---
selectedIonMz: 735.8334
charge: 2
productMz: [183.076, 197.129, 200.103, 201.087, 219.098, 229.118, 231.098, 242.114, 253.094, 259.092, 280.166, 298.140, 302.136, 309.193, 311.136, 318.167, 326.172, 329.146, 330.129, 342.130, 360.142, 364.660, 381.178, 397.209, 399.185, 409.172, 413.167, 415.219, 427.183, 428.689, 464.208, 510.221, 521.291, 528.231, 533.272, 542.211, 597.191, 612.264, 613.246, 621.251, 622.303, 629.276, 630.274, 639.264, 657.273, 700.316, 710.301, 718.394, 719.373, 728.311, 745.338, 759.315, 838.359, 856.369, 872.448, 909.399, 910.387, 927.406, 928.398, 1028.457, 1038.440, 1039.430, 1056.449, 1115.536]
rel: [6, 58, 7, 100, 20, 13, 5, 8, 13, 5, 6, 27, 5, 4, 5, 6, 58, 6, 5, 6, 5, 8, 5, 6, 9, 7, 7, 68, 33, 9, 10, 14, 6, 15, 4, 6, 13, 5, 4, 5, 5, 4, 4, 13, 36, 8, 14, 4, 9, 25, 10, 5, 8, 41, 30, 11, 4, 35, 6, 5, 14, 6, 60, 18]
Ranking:
1) PAEETEAQAEPVEA, 99%
Chemical formula: C61H95N15O27; Monoisotopic mass: 1469.6522 Da; Matched intensity: 78%; Cleavages seen: 10 of 13; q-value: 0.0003; Protein's organism: Saccharomyces cerevisiae; Stretches of unproven order: P1-E3, E13-A14
Labelled peaks:
int PV	197.129
int AQ	200.103
y2-H2O	201.087
y2	219.098
int VE	229.118
int ET	231.098
int EE	259.092
b3	298.140
int TEA	302.136
int EAQ-H2O	311.136
y3	318.167
int EPV	326.172
int EAQ	329.146
int AEE	330.129
int EET-H2O	342.130
int EET	360.142
y4-H2O	397.209
b4-H2O	409.172
y4	415.219
b4	427.183
b5-H2O	510.221
b5	528.231
a6	629.276
b6-H2O	639.264
b6	657.273
a7	700.316
b7-H2O	710.301
b7	728.311
b8-H2O	838.359
b8	856.369
b9-H2O	909.399
b9-NH3	910.387
b9	927.406
a10	1028.457
b10-H2O	1038.440
b10-NH3	1039.430
b10	1056.449

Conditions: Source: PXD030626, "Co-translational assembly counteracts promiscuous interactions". Organism(s): Saccharomyces cerevisiae. The study asks whether structural motifs in yeast nucleoporins drive co-translational assembly of nuclear pore subcomplexes. Quantitative mass spectrometry of StrepII-tagged Nsp1 pull-downs compared complex composition between Nup57 wild-type and Nup57 mutant strains (alpha-beta domain deletion and CCS1 chimeras with Nup82). Enzyme used for proteolysis: trypsin. Spectrometer: Orbitrap Fusion Lumos. Processing: isotope clusters collapsed and converted to charge 1; other peaks left as measured.